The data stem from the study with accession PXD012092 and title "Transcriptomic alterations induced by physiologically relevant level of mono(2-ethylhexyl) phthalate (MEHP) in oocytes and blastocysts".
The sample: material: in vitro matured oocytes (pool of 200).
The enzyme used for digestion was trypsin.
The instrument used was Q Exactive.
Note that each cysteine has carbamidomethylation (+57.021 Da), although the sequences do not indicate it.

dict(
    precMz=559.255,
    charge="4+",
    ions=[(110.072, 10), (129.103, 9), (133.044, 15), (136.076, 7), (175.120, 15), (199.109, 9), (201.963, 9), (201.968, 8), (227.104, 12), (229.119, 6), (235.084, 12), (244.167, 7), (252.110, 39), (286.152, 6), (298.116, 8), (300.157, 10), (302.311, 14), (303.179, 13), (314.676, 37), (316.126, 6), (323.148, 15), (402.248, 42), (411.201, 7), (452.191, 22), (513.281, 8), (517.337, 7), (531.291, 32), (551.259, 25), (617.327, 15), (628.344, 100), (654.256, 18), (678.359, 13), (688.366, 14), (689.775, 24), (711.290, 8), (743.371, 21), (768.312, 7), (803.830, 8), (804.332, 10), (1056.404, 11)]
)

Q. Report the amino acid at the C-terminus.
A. The residue is arginine (R).

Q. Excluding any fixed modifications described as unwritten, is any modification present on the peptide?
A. The answer is no.

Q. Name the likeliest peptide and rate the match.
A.
  NHAEVCQGCHNAIDPEVQR - 99%

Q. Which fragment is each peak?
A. 628.344 (y5), 402.248 (y3), 252.110 (b2), 314.676 (y5 2+), 531.291 (y4), 551.259 (b5), 689.775 (b12 2+), 452.191 (b4), 743.371 (y6), 654.256 (b11 2+), 175.120 (y1), 133.044 (immonium C(cam)), 323.148 (b3), 303.179 (y2), 235.084 (b2-NH3), 227.104 (internal PE), 1056.404 (b9), 110.072 (immonium H), 804.332 (b14 2+ isotope), 300.157 (internal AEV), 199.109 (internal PE-CO), 803.830 (b14 2+), 711.290 (b6), 513.281 (y4-H2O), 229.119 (internal EV), 286.152 (y2-NH3)

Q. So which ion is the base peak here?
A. The peak at m/z 628.344 is the ion y5, which here means the last 5 residues (PEVQR), charge 1+.

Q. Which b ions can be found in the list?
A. b2, b3, b4, b5, b6, b9, b11, b12 and b14.

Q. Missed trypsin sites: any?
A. Zero missed sites.

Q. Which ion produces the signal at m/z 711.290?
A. The ion b6 gives the peak at m/z 711.290; it corresponds to the first 6 residues (NHAEVC), charge 1+.